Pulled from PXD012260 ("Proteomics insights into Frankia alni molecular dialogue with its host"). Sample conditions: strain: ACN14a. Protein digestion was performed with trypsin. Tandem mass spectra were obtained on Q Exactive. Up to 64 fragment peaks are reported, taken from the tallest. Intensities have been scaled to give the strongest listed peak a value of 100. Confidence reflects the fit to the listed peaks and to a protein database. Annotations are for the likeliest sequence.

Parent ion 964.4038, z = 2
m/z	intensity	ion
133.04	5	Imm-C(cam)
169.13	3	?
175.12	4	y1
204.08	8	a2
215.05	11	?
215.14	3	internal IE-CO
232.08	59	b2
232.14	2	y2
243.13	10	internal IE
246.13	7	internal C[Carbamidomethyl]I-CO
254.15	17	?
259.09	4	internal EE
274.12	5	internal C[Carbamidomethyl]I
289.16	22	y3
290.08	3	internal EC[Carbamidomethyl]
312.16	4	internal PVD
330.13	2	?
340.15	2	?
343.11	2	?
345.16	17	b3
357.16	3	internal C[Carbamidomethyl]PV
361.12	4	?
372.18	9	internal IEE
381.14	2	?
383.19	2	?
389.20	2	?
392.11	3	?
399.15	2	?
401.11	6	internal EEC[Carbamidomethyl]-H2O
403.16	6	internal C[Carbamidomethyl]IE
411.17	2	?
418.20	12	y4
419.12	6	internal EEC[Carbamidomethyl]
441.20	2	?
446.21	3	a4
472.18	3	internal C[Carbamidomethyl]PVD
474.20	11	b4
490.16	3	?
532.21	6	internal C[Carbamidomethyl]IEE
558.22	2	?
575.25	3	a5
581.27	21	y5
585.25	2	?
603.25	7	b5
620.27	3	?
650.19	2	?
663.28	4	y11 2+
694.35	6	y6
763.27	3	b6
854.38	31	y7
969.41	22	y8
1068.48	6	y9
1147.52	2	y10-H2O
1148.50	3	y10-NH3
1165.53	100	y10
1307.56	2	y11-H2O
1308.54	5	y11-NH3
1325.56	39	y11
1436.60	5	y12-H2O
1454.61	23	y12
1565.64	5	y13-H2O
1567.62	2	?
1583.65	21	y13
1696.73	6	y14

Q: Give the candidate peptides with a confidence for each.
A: AC[Carbamidomethyl]IEEC[Carbamidomethyl]PVDC[Carbamidomethyl]IYEGGR, confident

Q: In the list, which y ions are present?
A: y1, y2, y3, y4, y5, y6, y7, y8, y9, y10, y11, y12, y13 and y14.

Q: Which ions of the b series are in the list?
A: b2, b3, b4, b5 and b6.

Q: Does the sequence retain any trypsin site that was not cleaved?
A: Zero missed sites.